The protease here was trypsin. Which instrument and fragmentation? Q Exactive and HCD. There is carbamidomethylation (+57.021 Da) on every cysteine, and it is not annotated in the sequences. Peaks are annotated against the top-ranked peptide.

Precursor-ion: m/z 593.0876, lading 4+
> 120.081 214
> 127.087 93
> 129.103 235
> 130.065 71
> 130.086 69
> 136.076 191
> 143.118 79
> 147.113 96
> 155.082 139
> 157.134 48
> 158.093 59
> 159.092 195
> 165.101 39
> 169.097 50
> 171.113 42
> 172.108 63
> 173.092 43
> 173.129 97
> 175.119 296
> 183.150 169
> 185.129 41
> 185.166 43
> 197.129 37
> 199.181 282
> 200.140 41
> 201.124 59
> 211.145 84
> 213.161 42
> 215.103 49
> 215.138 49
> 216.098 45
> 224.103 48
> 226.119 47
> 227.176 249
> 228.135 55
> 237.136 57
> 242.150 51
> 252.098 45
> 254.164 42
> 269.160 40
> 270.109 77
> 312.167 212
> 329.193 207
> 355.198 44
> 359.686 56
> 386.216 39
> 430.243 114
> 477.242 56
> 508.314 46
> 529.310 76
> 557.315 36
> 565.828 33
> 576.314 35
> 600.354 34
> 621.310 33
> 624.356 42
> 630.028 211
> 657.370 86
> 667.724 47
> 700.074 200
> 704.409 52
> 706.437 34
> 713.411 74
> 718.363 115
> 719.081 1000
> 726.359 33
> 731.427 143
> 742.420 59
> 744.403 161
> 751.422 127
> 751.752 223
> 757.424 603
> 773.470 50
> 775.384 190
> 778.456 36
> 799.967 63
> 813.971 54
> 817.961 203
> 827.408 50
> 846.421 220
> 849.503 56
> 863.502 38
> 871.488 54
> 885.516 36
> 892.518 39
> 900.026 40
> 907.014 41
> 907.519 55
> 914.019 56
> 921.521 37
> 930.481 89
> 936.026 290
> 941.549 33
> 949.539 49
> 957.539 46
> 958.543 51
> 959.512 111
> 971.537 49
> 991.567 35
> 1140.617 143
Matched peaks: y1 = 175.119 | y3 = 329.193 | y3++ = 165.101 | y4 = 430.243 | y5 = 529.310 | y6 = 600.354 | y7 = 657.370 | y8 = 744.403 | y9 = 930.481 | y11 = 1140.617 | y15++ = 817.961 | y17+++ = 630.028 | y18+++ = 667.724 | y19+++ = 700.074 | y20+++ = 719.081 | y21+++ = 757.424 | b2 = 215.103 | y1-NH3 = 158.093 | y3-NH3 = 312.167 | y17-NH3++ = 936.026 | internal-GP-CO = 127.087 | internal-AV-CO = 143.118 | internal-GP = 155.082 | internal-AV = 171.113 | internal-VT-CO = 173.129 | internal-PL-CO = 183.150 | internal-VT = 201.124 | internal-PL = 211.145 | internal-SGA = 216.098 | internal-PQ = 226.119 | internal-GAV = 228.135 | internal-QL = 242.150 | internal-PR = 254.164 | internal-DGP = 270.109 | internal-VTPG = 355.198 | W immonium = 159.092
Assignment: VDGPLPRPQLRPLWSGAVTPGR, probability 99%
Theoretical neutral mass: 2368.3128 Da | Precursor error: +3.6 ppm | Matched intensity: 53% | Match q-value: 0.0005 | Observed mass: 2368.321 Da | Residues the ladder does not order: P6-R7, P8-R11, P12-L13, P20-G21